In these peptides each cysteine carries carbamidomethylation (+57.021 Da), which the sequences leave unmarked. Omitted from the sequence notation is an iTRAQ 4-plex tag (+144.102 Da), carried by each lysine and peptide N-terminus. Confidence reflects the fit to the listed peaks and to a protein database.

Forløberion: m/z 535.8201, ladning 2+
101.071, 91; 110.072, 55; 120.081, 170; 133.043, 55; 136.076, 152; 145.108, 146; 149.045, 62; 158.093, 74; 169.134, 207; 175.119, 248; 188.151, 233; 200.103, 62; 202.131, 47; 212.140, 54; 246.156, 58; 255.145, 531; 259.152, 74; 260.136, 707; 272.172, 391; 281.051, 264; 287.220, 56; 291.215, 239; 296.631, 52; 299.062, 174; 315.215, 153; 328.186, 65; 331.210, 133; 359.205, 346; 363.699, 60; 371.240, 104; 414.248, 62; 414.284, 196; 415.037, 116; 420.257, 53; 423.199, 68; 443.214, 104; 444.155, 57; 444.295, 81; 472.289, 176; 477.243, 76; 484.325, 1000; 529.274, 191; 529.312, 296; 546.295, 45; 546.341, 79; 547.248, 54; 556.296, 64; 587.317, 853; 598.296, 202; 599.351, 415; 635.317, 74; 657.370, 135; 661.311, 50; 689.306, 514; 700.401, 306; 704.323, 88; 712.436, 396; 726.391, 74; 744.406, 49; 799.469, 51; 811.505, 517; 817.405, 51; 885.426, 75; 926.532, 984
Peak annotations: 175.12 y1 +R; 272.17 y2 +P; 371.24 y3 +V; 484.33 y4 +L; 599.35 y5 +D; 712.44 y6 +L; 811.51 y7 +V; 260.14 b1 +D; 359.21 b2 +V; 472.29 b3 +L; 587.32 b4 +D; 700.40 b5 +L; 799.47 b6 +V; 158.09 y1-17; 255.15 y2-17; 331.21 a2; 444.30 a3; 328.19 int(VLD); 145.11 whole tag
Leading candidate: DVLDLVPR
Assignment confidence: 99%
Monoisotopic mass: 1069.6253 Da
Backbone bonds with an ion: 7 of 7
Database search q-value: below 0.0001
Protein's organism: Mus musculus
Measured neutral mass: 1069.626 Da
Stretches of unproven order: none

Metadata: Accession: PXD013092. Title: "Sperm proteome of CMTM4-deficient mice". Material from Mus musculus was analysed. Recorded for this sample: material: sperm; itraq mix: Cmtm4 knockout and wild type. The digestion used trypsin. Tandem mass spectra were obtained on Q Exactive.